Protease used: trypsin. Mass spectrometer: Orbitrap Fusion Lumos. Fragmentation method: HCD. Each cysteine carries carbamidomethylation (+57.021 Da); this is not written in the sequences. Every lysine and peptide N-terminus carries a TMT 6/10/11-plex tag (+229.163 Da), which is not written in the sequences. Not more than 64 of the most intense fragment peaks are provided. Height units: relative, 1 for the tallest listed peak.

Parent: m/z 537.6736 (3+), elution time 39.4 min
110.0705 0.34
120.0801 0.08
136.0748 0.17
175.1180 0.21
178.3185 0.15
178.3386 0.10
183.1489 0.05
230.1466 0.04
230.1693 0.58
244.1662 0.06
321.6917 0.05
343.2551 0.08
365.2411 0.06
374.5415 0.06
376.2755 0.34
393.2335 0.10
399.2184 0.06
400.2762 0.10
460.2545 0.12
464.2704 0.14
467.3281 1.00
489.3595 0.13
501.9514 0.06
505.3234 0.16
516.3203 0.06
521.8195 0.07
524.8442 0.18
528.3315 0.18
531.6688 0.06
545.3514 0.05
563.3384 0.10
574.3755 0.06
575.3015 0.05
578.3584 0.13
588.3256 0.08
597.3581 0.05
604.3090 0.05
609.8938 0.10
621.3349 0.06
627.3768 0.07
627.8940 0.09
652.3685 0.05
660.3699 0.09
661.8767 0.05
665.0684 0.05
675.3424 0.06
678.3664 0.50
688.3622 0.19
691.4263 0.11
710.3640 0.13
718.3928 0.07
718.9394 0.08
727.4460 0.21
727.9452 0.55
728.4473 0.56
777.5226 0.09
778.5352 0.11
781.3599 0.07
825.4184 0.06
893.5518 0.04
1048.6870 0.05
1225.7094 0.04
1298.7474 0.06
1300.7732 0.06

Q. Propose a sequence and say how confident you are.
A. {"YAVN(deam)SIKK": "strong"}

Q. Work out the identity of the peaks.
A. 376.28 [y1], 467.33 [y4²⁺], 524.84 [y5²⁺], 574.38 [y6²⁺], 609.89 [y7²⁺], 393.23 [b1], 464.27 [b2], 563.34 [b3], 678.37 [b4], 365.24 [a1], 531.67 [parent-H2O³⁺], 136.07 [Imm-Y], 230.17 [whole tag]

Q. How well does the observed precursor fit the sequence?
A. The calculated value is m/z 537.6743, and the resulting error is -1.4 ppm.

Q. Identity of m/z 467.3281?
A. m/z: 467.3281 | Ion: y4²⁺ | Description: the last 4 residues (SIKK), charge 2+

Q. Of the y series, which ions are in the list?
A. y1, y4, y5, y6 and y7.